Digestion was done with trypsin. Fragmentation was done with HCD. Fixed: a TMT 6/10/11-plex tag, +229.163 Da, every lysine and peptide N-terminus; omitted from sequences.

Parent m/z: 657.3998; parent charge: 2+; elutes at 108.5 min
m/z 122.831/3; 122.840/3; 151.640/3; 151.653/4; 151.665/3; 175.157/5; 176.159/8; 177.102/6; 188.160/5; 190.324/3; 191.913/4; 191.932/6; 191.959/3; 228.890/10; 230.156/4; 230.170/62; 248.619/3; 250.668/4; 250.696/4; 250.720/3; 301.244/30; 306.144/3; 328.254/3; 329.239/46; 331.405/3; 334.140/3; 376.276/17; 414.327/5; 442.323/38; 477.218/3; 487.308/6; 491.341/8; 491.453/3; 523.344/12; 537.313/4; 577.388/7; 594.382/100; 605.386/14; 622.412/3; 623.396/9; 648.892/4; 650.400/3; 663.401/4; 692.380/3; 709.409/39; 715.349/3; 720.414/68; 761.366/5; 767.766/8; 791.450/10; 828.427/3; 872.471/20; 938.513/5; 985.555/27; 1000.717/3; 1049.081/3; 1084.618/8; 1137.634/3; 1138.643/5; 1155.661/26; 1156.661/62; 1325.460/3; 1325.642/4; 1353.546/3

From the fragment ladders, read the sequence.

Precursor: m/z 657.3998; charge: 2+; neutral mass: 1312.785 Da.

From the C-terminus, the y series, with water plus one proton (19.018) as its origin:
y1 376.276: +357.258 = K(+229.16)
y2 523.344: +147.068 = F
y3 594.382: +71.038 = A
y4 709.409: +115.027 = maybe D
y5 872.471: +163.062 = Y
y6 985.555: +113.084 = L/I
Last y ion to whole peptide (MH+): 328.24 = V with the terminal +229.16

b ladder as read from the N-terminus, with a proton (1.007) as the base:
b1 329.239: +328.232 = V with the terminal +229.16
b2 442.323: +113.084 = L/I
b3 605.386: +163.063 = Y
b4 720.414: +115.028 = maybe D
b5 791.450: +71.036 = A
b6 938.513: +147.063 = F
Step from the final b ion to the whole peptide (MH+ - H2O): 357.27 = K(+229.16)

From these steps alone: VLY[115.028]AFK. L is written for L/I.

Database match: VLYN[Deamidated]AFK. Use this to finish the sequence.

115.028: N[Deamidated], 115.027 by calculation
Peptide mass: 1312.780 Da (calculated).

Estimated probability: 99%
Peaks accounted for: {"594.382": "y3", "720.414": "b4", "230.170": "whole tag", "329.239": "b1", "709.409": "y4", "442.323": "b2", "301.244": "a1", "985.555": "y6", "872.471": "y5", "376.276": "y1", "605.386": "b3", "523.344": "y2", "791.450": "b5", "577.388": "a3", "938.513": "b6", "414.327": "a2", "692.380": "y4-NH3", "334.140": "internal-N[Deamidated]AF"}